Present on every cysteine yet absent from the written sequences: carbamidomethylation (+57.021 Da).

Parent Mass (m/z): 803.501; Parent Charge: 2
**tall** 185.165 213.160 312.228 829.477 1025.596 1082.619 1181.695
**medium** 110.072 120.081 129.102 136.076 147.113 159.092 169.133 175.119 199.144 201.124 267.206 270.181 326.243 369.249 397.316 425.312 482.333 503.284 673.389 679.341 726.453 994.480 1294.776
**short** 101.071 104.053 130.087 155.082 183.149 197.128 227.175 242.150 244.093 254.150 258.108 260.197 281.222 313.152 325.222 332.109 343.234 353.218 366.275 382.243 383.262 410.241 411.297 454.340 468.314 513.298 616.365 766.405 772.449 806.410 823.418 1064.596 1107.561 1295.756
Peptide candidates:
- LVVLVGPVGVGLNELK [0.99]
Mods: none; Molecular formula: C75H132N18O20; Theoretical neutral mass: 1604.9865 Da; Intensity explained: 79%; Bonds covered: 12 of 15; Species: Homo sapiens; Precursor neutral mass: 1604.987 Da
Matched peaks: 129.102 [y1-H2O], 130.087 [y1-NH3], 147.113 [y1], 155.082 [int. GP], 169.133 [int. PV-CO], 185.165 [a2], 197.128 [int. PV], 199.144 [int. VV], 213.160 [b2], 244.093 [int. NE], 254.150 [int. VGP], 260.197 [y2], 270.181 [int. LVG], 312.228 [b3], 353.218 [int. VGPV], 369.249 [int. VLVG], 397.316 [a4], 410.241 [int. PVGVG], 411.297 [int. VVLV], 425.312 [b4], 503.284 [y4], 513.298 [y10(2+)], 616.365 [y5], 673.389 [y6], 772.449 [y7], 829.477 [y8], 1025.596 [y10], 1064.596 [y11-H2O], 1082.619 [y11], 1181.695 [y12], 1294.776 [y13]

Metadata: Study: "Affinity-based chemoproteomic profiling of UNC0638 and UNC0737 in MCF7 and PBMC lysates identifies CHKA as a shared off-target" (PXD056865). The material is from Homo sapiens. The enzyme used for digestion was trypsin. What were the spectra measured on? Q Exactive. Charge deconvolution was applied to those fragments whose charge was readable.